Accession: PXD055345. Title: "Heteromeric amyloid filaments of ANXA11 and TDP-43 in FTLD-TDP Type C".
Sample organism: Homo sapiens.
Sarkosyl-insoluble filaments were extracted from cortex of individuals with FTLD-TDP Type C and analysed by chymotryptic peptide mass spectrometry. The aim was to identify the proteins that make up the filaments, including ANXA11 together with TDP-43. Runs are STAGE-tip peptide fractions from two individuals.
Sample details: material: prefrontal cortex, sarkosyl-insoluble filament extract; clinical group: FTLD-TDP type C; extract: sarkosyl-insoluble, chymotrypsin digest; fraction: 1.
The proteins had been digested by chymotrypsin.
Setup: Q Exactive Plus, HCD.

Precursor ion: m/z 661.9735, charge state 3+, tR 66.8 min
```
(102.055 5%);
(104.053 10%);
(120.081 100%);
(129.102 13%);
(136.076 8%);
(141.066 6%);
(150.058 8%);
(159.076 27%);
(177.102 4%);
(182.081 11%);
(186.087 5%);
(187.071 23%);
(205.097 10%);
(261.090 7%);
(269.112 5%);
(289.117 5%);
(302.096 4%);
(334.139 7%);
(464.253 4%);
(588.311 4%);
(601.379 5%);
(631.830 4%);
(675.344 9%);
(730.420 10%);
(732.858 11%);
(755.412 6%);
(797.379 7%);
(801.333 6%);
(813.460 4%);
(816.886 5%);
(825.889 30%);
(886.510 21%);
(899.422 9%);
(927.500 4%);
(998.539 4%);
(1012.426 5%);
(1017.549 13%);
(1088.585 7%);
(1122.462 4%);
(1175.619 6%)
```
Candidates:
1) DAFGEDSSSAMGVENRAKL, 99%
Modified residues: none
Precursor mass error: -0.9 ppm
Intensity explained: 76%
Bonds covered: 12 of 18
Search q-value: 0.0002
Protein: Nucleolar protein 58 (NOP58, Q9Y2X3)
Residues: 373-391
Stretches of unproven order: D1-A2, G12-V13, N15-L19
Ions assigned: immonium E = 102.055, immonium M = 104.053, immonium F = 120.081, a2 = 159.076, FG-CO internal = 177.102, b2 = 187.071, FG internal = 205.097, GED internal = 302.096, b3 = 334.139, y11^2+ = 588.311, y5 = 601.379, y12^2+ = 631.830, y13^2+ = 675.344, y6 = 730.420, y14^2+ = 732.858, y15^2+ = 797.379, y16-H2O^2+ = 816.886, y16^2+ = 825.889, y8 = 886.510, y17^2+ = 899.422, y9 = 1017.549, y10 = 1088.585, y11 = 1175.619